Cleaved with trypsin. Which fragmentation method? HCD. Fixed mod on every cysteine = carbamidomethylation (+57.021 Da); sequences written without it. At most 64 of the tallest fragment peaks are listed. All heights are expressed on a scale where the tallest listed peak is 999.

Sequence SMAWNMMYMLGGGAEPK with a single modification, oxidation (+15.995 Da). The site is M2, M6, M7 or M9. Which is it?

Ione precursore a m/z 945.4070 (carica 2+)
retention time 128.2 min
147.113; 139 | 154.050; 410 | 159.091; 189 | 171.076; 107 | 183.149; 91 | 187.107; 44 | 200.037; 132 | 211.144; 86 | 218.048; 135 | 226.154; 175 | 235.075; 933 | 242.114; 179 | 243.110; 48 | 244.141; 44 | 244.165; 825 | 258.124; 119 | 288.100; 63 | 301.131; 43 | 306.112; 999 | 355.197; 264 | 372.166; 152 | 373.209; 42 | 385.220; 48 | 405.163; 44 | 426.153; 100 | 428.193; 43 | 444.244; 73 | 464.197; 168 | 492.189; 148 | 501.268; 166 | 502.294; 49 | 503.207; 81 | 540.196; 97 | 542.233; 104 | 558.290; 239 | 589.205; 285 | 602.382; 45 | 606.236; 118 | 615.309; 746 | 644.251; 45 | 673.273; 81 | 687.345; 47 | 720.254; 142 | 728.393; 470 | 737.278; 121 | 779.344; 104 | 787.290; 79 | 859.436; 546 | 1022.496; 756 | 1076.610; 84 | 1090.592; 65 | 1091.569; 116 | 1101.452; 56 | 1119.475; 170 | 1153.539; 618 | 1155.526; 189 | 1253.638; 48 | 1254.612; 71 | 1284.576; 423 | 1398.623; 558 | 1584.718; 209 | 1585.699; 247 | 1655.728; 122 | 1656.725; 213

A fit to b2 at 235.075, b3 at 306.112 and y13 at 1398.623 is obtained with M2 and not with M6. With the modification on M2 there is a fit to b2 at 235.075, b3 at 306.112 and y11 at 1153.539; with it on M7 there is not. ion(s): b2 at 235.075, b3 at 306.112 and y10 at 1022.496 | fits: M2 | does not fit: M9. SM[Oxidation]AWNMMYMLGGGAEPK, modified at M2.

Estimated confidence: 0.99
Matched peaks: 147.113: y1, 159.091: imm(W), 171.076: b2-CH4SO, 226.154: y2-H2O, 235.075: b2, 242.114: b3-CH4SO, 243.110: internal GGGA, 244.165: y2, 258.124: internal AW, 288.100: b3-H2O, 301.131: internal WN, 306.112: b3, 355.197: y3-H2O, 372.166: internal AWN, 373.209: y3, 405.163: internal M[Oxidation]AW, 426.153: internal MMY, 428.193: b4-CH4SO, 444.244: y4, 464.197: a4, 492.189: b4, 501.268: y5, 503.207: internal AWNM, 540.196: internal NMMY, 542.233: b5-CH4SO, 558.290: y6, 589.205: b5-NH3, 606.236: b5, 615.309: y7, 673.273: b6-CH4SO, 720.254: b6-NH3, 728.393: y8, 737.278: b6, 859.436: y9, 1022.496: y10, 1153.539: y11, 1284.576: y12, 1398.623: y13, 1584.718: y14, 1655.728: y15, 1656.725: y15 iso1